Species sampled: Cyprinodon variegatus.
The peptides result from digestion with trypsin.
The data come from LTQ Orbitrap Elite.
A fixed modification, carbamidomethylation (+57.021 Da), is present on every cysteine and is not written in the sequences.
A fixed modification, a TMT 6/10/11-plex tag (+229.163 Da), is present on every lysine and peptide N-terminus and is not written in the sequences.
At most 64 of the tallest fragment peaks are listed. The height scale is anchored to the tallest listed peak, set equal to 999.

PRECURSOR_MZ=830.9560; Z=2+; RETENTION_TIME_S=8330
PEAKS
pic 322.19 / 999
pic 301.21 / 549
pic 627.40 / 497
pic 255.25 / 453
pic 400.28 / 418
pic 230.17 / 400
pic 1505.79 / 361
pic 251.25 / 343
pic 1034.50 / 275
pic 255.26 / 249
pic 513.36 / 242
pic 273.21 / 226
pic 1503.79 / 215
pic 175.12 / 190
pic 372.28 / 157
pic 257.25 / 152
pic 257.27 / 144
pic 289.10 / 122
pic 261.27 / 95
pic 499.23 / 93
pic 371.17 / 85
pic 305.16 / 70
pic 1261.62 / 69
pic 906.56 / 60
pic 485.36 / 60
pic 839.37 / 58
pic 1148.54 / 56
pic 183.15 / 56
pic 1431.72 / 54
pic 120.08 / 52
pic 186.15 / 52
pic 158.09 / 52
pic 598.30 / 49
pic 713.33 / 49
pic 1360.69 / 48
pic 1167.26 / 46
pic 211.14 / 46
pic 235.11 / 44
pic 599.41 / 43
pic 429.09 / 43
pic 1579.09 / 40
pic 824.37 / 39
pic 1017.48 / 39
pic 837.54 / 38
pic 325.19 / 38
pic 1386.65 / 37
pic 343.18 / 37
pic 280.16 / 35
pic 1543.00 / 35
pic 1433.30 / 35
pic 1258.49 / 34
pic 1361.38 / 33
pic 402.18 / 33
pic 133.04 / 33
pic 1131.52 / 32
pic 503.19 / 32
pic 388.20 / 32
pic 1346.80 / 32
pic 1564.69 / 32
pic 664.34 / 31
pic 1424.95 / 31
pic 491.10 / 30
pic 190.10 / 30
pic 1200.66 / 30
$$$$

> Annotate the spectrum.
y_1 (175.12), y_2 (322.19), y_5 (664.34), y_6 (824.37), y_8 (1034.50), y_9 (1148.54), y_10 (1261.62), y_11 (1360.69), b_1 (301.21), b_2 (400.28), b_3 (513.36), b_4 (627.40), b_6 (837.54), y_1-NH3 (158.09), y_2-NH3 (305.16), y_8-NH3 (1017.48), y_9-NH3 (1131.52), a_1 (273.21), a_2 (372.28), a_3 (485.36), a_4 (599.41), int(PL-CO) (183.15), int(PL) (211.14), int(CQ) (289.10), int(LNP) (325.19), int(PLC) (371.17), int(LCQ) (402.18), int(PLCQ) (499.23), int(CQVD) (503.19), int(PLCQV) (598.30), int(PLCQVD) (713.33), immonium F (120.08), immonium C(cam) (133.04), cleaved tag (230.17)

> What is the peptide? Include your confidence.
AVLNPLCQVDFR (confidence 99%)

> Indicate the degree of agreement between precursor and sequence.
Referenced to the computed m/z of 830.9558, the error is +0.3 ppm.

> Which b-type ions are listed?
b1, b2, b3, b4 and b6.

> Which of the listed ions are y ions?
y1, y2, y5, y6, y8, y9, y10 and y11.